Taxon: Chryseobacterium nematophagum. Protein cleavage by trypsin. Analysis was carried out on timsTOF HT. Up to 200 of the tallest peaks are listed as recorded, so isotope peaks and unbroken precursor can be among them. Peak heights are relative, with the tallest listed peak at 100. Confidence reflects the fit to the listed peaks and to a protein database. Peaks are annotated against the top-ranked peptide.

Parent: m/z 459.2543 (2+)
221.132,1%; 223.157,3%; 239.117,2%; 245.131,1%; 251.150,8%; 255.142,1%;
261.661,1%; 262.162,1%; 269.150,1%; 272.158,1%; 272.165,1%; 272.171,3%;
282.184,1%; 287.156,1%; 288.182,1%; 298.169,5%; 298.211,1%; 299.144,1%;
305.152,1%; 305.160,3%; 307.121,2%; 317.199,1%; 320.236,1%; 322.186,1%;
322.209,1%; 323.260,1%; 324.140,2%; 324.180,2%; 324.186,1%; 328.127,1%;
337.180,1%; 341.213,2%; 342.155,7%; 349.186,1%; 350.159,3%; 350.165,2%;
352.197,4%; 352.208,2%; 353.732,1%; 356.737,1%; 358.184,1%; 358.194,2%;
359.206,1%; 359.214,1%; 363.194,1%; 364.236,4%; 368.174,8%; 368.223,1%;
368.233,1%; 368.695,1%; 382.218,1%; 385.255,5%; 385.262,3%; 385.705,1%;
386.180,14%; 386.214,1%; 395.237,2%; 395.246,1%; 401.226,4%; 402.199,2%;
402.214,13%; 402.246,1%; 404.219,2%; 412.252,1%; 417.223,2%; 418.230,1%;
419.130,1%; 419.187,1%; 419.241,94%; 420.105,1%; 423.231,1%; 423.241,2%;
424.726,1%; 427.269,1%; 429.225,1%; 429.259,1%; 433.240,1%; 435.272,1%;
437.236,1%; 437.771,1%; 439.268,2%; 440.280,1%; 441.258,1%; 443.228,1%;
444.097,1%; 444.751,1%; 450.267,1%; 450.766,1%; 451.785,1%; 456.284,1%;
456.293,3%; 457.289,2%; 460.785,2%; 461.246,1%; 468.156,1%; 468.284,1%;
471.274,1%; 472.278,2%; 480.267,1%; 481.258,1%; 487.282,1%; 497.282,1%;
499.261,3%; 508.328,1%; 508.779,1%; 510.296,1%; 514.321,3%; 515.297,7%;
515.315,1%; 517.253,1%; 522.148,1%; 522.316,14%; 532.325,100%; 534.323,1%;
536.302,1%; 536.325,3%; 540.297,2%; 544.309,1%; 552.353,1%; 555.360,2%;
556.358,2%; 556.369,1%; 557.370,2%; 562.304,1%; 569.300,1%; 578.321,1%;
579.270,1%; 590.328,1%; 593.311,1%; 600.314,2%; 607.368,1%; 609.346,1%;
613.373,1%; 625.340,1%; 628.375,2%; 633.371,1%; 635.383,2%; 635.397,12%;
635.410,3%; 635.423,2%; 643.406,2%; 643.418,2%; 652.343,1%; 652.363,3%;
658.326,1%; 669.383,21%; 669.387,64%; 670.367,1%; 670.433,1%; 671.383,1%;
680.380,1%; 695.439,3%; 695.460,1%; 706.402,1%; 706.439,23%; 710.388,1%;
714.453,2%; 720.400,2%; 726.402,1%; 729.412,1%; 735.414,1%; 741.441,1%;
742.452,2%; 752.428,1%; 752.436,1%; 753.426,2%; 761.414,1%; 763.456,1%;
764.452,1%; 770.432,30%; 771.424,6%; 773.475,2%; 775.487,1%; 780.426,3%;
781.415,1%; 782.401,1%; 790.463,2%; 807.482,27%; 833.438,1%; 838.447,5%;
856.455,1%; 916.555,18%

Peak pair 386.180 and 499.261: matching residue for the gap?
The gap comes to 113.081. The residue that fits is leucine or isoleucine (L/I), residue mass 113.084.

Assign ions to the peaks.
y2 322.186
y3 419.241
y4 532.325
y5 669.383
y6 770.432
b3 386.180
b4 499.261
y2-NH3 305.160
y3-H2O 401.226
y3-NH3 402.214
y4-NH3 515.297
y5-NH3 652.363
y6-H2O 752.428
b3-H2O 368.174
b4-H2O 481.258
b6-H2O^2 363.194
a3 358.184
a4 471.274
internal HL-CO 223.157
internal PF 245.131
internal HL 251.150
internal THL 352.197

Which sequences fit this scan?
FTHLPFR
Match confidence: secure, 99%

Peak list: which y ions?
y2, y3, y4, y5 and y6.

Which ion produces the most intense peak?
m/z 532.325 = y4; the last 4 residues (LPFR), charge 1+.

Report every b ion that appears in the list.
b3 and b4.

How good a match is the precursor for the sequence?
The theoretical value, m/z 459.2532, yields a relative error of +2.3 ppm.